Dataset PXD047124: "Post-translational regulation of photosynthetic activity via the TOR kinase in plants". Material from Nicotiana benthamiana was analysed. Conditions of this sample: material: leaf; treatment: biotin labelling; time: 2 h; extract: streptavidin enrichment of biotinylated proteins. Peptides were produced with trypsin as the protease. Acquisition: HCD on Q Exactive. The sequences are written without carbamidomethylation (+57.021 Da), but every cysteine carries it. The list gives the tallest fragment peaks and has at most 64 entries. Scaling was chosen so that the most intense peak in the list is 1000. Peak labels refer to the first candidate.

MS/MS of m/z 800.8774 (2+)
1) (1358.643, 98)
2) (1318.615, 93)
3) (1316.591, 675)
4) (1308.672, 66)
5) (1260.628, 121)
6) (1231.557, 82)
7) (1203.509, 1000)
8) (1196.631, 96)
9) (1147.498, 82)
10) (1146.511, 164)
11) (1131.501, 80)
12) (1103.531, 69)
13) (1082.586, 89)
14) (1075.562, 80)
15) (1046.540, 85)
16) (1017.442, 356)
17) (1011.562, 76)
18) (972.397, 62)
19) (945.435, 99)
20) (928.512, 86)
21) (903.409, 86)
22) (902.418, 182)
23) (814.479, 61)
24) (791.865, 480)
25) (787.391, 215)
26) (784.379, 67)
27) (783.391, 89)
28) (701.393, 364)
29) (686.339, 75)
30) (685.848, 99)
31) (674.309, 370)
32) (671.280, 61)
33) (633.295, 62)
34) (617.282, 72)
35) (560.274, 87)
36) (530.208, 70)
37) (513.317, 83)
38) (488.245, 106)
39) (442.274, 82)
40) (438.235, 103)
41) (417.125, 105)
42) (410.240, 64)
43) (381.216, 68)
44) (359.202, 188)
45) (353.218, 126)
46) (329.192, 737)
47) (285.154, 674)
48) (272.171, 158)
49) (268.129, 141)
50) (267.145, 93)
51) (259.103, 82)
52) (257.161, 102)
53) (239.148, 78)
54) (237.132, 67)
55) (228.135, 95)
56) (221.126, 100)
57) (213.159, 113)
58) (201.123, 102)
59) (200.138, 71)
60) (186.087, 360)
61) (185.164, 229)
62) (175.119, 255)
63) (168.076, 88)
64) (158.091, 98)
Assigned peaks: 175.119 -> y1+, 272.171 -> y2+, 359.202 -> y3+, 488.245 -> y4+, 617.282 -> y5+, 674.309 -> y6+, 787.391 -> y7+, 902.418 -> y8+, 1017.442 -> y9+, 1203.509 -> y11+, 1316.591 -> y12+, 186.087 -> b2+, 285.154 -> b3+, 168.076 -> b2-H2O+, 267.145 -> b3-H2O+, 268.129 -> b3-NH3+, 381.216 -> b4-NH3+, 438.235 -> b5-NH3+, 158.091 -> a2+, 257.161 -> a3+, 791.865 -> parent-H2O++, 185.164 -> internal VL-CO, 213.159 -> internal VL, 417.125 -> internal GEDD
Top hit: QGVLGEDDIGEESPR, probability 99%
Modified residues: none; Chemical formula: C65H105N19O28; Calculated monoisotopic mass: 1599.7376 Da; Matched intensity: 59%; Bond coverage: 12 of 14; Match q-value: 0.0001; Measured neutral mass: 1599.740 Da; Order not shown by the fragments: Q1-G2, G5-E6